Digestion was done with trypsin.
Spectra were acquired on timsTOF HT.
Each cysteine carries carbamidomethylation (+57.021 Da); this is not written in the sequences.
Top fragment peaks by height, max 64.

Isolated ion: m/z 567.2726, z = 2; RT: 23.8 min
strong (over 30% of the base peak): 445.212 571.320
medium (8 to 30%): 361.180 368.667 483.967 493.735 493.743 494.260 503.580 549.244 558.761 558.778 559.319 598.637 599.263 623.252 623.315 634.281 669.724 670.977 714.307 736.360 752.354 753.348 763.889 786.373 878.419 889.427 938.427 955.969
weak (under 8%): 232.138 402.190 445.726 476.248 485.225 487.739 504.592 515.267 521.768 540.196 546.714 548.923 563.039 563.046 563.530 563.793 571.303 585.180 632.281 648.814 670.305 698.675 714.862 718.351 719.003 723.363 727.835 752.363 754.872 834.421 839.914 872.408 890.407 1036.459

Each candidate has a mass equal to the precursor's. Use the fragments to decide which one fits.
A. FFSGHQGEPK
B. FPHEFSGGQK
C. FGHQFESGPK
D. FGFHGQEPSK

Answer: B

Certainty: 99%
Matched peaks:
476.248: y_5
623.315: y_6
752.354: y_7
889.427: y_8
445.212: y_8++
493.735: y_9++
485.225: y_9-NH3++
558.761: precursor-NH3++